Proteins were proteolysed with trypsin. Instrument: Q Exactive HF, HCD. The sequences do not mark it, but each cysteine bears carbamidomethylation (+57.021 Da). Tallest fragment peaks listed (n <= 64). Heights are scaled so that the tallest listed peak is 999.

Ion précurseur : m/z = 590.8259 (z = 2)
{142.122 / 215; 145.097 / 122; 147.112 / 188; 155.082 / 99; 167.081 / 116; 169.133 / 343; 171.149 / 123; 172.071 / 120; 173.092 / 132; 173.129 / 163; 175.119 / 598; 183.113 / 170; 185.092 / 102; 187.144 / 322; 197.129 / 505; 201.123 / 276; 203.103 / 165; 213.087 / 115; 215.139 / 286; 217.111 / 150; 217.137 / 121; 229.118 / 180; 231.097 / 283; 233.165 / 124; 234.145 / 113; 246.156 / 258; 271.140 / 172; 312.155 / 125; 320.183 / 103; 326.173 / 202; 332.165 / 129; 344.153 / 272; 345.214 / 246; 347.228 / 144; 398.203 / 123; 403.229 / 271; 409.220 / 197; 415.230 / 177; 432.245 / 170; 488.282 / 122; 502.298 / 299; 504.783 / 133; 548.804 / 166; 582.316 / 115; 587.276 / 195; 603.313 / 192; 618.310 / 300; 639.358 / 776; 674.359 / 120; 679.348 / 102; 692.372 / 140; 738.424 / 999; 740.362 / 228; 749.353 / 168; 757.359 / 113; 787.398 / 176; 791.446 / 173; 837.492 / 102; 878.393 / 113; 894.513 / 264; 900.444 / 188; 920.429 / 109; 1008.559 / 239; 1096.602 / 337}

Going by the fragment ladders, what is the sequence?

A precursor at m/z 590.8259 with charge 2+ means a neutral mass of 1179.637 Da.

y series (read from the C-terminus; start 19.018, water plus a proton):
y1 175.119: +156.101 = R
y3 403.229: +228.110 = a gap (could be D + L/I, or E + V, or M + P, in either order)
y4 502.298: +99.069 = V
y5 639.358: +137.060 = H
y6 738.424: +99.066 = V
y7 837.492: +99.068 = V
y8 894.513: +57.021 = G
y9 1008.559: +114.046 = N
Delta mass, final y ion to intact peptide (MH+): 172.09 = a gap (could be A + T, in either order)

b series from the N-terminal end, starting value H+ (1.007):
b2 173.092: +172.085 = a gap (could be A + T, in either order)
b4 344.153: +171.061 = a gap (could be G + N, in either order)
b(n) 679.348: +335.195 = a gap (residues unknown)

Putting the steps together: <172.085>NGVVHV<228.110>R. This is not a full sequence.

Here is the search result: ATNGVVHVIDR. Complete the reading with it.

AT accounts for the 172.085 gap (calc. 172.085).
ID accounts for the 228.110 gap (calc. 228.111).
The whole peptide comes to 1179.636 Da, against 1179.637 measured.

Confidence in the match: secure
Peak identities:
y_6: 738.424
y_5: 639.358
y_1: 175.119
y_4: 502.298
b_4: 344.153
y_3: 403.229
y_8: 894.513
y_9: 1008.559
internal-NGV: 271.140
y_9++: 504.783
b_2: 173.092
a_2: 145.097
precursor-NH3++: 582.316
y_5++: 320.183
y_7: 837.492
b_7: 679.348
b_2-H2O: 155.082